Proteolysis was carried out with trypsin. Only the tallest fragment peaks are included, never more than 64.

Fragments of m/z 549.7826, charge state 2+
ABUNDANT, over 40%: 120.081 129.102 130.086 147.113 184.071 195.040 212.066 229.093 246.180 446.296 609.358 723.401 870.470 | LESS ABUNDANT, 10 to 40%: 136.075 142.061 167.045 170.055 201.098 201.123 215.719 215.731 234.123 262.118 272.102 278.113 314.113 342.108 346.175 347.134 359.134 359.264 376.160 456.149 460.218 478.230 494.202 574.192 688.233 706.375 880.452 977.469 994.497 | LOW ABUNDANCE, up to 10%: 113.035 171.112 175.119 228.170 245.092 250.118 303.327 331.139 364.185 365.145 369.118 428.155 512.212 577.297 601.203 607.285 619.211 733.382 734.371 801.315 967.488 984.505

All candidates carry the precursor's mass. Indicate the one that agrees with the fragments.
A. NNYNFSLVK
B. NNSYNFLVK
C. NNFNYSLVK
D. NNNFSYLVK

The answer is C, NNFNYSLVK. Per candidate, the matched b and y ions number 7 for A, 6 for B, 10 for C and 7 for D.

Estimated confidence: 0.99
Peak annotations: y1 147.113, y6 723.401, imm(F) 120.081, b2-NH3 212.066, y7 870.470, y5 609.358, b2 229.093, y1-NH3 130.086, y4 446.296, y2 246.180, y1-H2O 129.102, internal-NYS-H2O 347.134, y3 359.264, internal-NY 278.113, imm(Y) 136.075, b3-NH3 359.134, internal-NF 262.118, y6-NH3 706.375, b3 376.160, internal-NF-CO 234.123, a2 201.098, internal-SL 201.123, internal-YSL-H2O 346.175, internal-NYSL 478.230, internal-YSL 364.185, internal-NY-CO 250.118, internal-NYS 365.145, internal-FNYS 512.212, y2-H2O 228.170, y8-NH3 967.488, y8 984.505